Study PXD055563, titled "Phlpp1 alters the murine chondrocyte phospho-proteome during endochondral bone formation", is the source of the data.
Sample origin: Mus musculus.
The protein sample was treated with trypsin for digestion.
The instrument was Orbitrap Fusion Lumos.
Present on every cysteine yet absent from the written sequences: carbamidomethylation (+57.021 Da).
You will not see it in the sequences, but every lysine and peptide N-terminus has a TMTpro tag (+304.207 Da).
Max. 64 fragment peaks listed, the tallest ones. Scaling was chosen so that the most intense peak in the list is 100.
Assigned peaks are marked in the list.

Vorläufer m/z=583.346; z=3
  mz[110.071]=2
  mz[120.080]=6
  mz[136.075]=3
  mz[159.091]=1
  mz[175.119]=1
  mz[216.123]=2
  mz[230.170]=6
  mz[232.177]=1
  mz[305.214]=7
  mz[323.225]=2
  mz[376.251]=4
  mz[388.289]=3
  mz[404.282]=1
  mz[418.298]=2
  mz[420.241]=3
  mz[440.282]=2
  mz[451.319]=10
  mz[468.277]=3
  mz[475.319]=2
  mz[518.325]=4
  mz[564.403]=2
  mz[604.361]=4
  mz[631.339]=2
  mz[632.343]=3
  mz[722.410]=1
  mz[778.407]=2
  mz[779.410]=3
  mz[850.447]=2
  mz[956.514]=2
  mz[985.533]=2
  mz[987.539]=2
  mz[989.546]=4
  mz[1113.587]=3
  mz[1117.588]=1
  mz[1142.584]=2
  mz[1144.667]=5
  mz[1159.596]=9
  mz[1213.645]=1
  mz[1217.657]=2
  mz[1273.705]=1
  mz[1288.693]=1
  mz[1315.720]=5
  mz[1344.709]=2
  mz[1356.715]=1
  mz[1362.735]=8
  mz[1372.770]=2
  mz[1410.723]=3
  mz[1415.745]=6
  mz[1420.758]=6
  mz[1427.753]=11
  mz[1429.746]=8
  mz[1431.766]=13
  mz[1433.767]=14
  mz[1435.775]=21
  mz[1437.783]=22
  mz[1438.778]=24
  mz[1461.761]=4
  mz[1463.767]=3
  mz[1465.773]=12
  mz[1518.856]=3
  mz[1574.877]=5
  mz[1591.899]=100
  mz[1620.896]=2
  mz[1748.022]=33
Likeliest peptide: no reliable match
Neutral mass: 1747.016 Da